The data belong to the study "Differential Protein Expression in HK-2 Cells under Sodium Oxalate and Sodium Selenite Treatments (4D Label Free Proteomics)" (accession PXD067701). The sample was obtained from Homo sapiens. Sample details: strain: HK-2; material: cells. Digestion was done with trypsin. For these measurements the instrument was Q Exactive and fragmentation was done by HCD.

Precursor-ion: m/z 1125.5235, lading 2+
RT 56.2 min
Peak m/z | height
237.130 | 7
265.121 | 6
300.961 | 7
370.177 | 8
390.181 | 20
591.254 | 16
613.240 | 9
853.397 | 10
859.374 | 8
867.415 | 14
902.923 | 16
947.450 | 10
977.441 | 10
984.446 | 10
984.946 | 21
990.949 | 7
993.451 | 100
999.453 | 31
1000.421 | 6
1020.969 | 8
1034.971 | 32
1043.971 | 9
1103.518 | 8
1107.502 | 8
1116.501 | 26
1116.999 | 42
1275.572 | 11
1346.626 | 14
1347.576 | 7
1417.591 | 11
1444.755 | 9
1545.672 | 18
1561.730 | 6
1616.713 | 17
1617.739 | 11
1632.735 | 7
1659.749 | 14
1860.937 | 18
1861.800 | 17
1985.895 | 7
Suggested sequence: YTPSGQAGAAASESLFVSNHAY plus a sodium ion in place of a proton (+21.982 Da), site not determined (low, 40%)
Annotation:
b2 265.121
y3 390.181
y5 591.254
y20-18^2 984.446
y20-17^2 984.946
b20-17^2 990.949
y20^2 993.451
b20^2 999.453
b21^2 1034.971
y21^2 1043.971
parent-18^2 1116.501
parent-17^2 1116.999
y11 1275.572
y12 1346.626
y15 1545.672
y16 1616.713
b17 1659.749
y20 1985.895